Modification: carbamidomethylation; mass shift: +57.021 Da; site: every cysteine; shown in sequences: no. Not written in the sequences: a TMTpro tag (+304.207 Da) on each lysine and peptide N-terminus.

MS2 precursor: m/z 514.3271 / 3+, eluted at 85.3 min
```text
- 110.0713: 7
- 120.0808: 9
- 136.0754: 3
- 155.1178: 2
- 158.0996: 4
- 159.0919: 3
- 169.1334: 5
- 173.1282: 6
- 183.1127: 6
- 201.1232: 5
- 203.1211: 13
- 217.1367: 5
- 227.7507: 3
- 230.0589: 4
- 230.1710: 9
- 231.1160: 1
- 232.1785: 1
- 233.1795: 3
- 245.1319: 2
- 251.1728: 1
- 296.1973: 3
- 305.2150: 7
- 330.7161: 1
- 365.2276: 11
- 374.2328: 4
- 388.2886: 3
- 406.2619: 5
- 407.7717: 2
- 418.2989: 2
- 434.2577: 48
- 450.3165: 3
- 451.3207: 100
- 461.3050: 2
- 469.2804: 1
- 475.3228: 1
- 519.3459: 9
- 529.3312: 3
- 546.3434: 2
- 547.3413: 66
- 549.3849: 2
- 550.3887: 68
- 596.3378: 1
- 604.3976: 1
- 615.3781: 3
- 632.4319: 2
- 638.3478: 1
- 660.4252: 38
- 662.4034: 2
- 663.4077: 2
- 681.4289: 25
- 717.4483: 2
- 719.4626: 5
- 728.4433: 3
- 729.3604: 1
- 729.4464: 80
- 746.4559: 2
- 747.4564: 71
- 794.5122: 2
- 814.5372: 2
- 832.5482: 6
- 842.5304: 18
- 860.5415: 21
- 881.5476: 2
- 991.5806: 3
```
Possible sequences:
1. EILSLMVK - almost certain
Mods: only the fixed ones
Molecular formula: C58[13C]14H127N11[15N]4O18S
Precursor mass error: +2.6 ppm
Protein: TNF receptor-associated factor 6 (TRAF6, Q9Y4K3)
Protein positions: 126-133
Organism: Homo sapiens
Neutral mass: 1539.959 Da
Order not shown by the fragments: none
Peak identities:
173.13,internal-LS-CO
183.11,internal-LS-H2O
201.12,internal-LS
203.12,internal-MV-CO
217.14,internal-LM-CO
231.12,internal-MV
245.13,internal-LM
305.22,whole tag
406.26,a1
434.26,b1
451.32,y1
519.35,a2
529.33,b2-H2O
547.34,b2
550.39,y2
632.43,a3
660.43,b3
681.43,y3
719.46,a4
729.45,b4-H2O
747.46,b4
794.51,y4
832.55,a5
842.53,b5-H2O
860.54,b5
881.55,y5
991.58,b6

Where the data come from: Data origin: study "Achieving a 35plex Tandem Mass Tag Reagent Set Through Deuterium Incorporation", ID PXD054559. Derived from Homo sapiens. Conditions of this sample: material: cells. The enzyme used for digestion was trypsin. Fragmentation used: HCD.